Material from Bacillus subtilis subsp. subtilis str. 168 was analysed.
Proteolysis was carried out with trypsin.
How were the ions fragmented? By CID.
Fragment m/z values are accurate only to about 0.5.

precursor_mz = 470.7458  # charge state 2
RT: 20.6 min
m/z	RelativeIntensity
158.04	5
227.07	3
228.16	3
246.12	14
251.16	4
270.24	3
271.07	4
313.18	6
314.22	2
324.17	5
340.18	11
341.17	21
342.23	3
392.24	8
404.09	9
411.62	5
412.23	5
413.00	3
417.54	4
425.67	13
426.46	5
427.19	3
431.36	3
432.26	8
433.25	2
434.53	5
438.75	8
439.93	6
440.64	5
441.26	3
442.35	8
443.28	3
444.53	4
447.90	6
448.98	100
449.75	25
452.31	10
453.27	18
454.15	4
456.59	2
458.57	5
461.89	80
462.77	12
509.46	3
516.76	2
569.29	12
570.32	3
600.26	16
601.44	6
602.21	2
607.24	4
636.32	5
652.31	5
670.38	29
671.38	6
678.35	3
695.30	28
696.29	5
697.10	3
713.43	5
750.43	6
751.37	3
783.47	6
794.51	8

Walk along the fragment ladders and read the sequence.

The precursor appears at m/z 470.7458 with charge 2+; its neutral mass is 939.477 Da.

y ions read from the C-terminal end; the starting point is water plus a proton (19.018):
y2 246.12: +227.10 = a gap, perhaps A + R, or K/Q + V, or L/I + N
y? 432.26: +186.14 = a gap, perhaps W, or A + D, or E + G, or S + V
y? 569.29: +137.03 = H
y? 670.38: +101.09 = T
y? 783.47: +113.09 = L/I
Step from the last y ion to MH+: 157.01 = an open gap

b ions in order from the N-terminus, measured from a proton (1.007):
b? 158.04: +157.03 = an open gap
b? 271.07: +113.03 = L/I
b? 695.30: +424.23 = an open gap
b? 794.51: +99.21 = V
MH+ less water exceeds the last b ion by 127.96, corresponding to K/Q

Putting the steps together: [gap 157.03]LTH[gap 186.14]V(K/Q). This is not a full sequence. Read L as L or I.

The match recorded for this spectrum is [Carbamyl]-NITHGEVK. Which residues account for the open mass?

157.03 = [Carbamyl]-N (calculated 157.049)
186.14 = GE (calculated 186.064)
The whole peptide comes to 939.477 Da, against 939.477 measured.

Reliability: 0.85
Marked peaks: 461.89 is parent-H2O(2+); 670.38 is y6; 695.30 is b6; 246.12 is y2; 569.29 is y5; 392.24 is y7(2+); 794.51 is b7; 432.26 is y4; 671.38 is y6 iso1; 783.47 is y7; 652.31 is y6-H2O; 696.29 is b6 iso1; 158.04 is b1; 271.07 is b2; 678.35 is b6-NH3; 570.32 is y5 iso1; 228.16 is y2-H2O; 433.25 is y4 iso1